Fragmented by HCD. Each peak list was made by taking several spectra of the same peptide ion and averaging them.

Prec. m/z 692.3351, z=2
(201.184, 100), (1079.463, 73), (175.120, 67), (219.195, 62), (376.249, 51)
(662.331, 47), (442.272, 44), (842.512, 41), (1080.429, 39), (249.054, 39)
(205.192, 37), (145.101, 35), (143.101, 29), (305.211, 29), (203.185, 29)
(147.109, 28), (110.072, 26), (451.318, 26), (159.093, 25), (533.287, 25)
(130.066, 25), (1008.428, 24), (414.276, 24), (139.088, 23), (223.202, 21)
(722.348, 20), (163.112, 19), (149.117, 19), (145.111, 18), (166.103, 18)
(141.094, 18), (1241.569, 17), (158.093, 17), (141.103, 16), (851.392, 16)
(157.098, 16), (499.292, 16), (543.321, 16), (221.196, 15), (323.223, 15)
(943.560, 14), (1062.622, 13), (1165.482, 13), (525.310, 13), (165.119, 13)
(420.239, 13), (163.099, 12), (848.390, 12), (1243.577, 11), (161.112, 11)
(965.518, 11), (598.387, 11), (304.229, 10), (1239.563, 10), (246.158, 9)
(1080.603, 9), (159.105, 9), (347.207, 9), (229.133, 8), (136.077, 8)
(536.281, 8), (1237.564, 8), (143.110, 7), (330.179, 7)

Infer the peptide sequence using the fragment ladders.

From precursor m/z 692.3351 and charge 2+, the neutral mass comes to 1382.656 Da.

Reading the y ions from the C-terminus, with water plus a proton (19.018) as the start:
y1 175.120: +156.102 = R
y2 246.158: +71.038 = A
y3 347.207: +101.049 = T
y4 533.287: +186.080 = W
y5 662.331: +129.044 = E
y7 848.390: +186.059 = tentatively A + D, or E + G, order unknown
y(n) 1008.428: +160.038 = tentatively C + G, order unknown
From the last y ion to the whole peptide (MH+): 375.23 = A with the terminal +304.21

From the N-terminus, the b series, with one proton (1.007) as its origin:
b1 376.249: +375.242 = A with the terminal +304.21
b(n) 536.281: +160.032 = tentatively C + G, order unknown
b(n) 722.348: +186.067 = tentatively W, or A + D, or E + G, order unknown
b(n) 851.392: +129.044 = E

Reading, N- to C-terminus: [+304.2054]-A[gap 160.032][gap 186.067]EWTAR (unresolved stretches are given as masses).

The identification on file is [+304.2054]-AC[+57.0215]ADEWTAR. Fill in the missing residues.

- C[+57.0215]: calculated 160.031, observed 160.032
- AD: calculated 186.064, observed 186.067
The whole peptide comes to 1382.656 Da, against 1382.656 measured.

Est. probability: 0.99
Ion assignments: 175.12 = y1, 246.16 = y2, 347.21 = y3, 533.29 = y4, 662.33 = y5, 848.39 = y7, 1008.43 = y8, 376.25 = b1, 536.28 = b2, 722.35 = b4, 851.39 = b5, 158.09 = y1-NH3, 229.13 = y2-NH3, 330.18 = y3-NH3, 159.09 = immonium W, 305.21 = tag ion